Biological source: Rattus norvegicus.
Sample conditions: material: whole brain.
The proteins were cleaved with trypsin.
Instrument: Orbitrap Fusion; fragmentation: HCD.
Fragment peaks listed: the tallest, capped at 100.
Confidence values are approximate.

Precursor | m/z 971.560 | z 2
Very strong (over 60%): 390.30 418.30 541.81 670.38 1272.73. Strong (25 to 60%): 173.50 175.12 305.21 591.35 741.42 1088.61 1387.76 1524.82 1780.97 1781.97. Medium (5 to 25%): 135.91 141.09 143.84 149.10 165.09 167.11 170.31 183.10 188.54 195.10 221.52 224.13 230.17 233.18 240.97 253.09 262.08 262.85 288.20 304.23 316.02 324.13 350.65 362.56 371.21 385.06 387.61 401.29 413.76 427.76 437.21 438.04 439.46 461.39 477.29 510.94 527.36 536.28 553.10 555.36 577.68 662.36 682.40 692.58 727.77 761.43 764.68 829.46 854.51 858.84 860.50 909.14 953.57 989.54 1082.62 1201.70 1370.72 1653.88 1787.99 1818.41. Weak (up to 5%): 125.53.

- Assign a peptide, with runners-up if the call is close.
  #1 (+304.21)-LHDAIVEVVTC(+57.02)LLR (99%)

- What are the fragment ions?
  175.12 is y1, 253.09 is internal-HD, 262.08 is internal-TC(+57.02), 288.20 is y2, 305.21 is cleaved tag, 324.13 is internal-HDA, 390.30 is a1, 401.29 is y3, 418.30 is b1, 437.21 is internal-HDAI, 527.36 is a2, 541.81 is b7²⁺, 555.36 is b2, 591.35 is b8²⁺, 662.36 is y5, 670.38 is b3, 682.40 is b10-H2O²⁺, 741.42 is b4, 761.43 is y6, 854.51 is b5, 860.50 is y7, 953.57 is b6, 989.54 is y8, 1082.62 is b7, 1088.61 is y9, 1201.70 is y10, 1272.73 is y11, 1370.72 is y12-NH3, 1387.76 is y12, 1524.82 is y13

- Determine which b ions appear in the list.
  b1, b2, b3, b4, b5, b6, b7 and b8.

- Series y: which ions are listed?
  y1, y2, y3, y5, y6, y7, y8, y9, y10, y11, y12 and y13.

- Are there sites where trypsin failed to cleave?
  Missed sites: 0.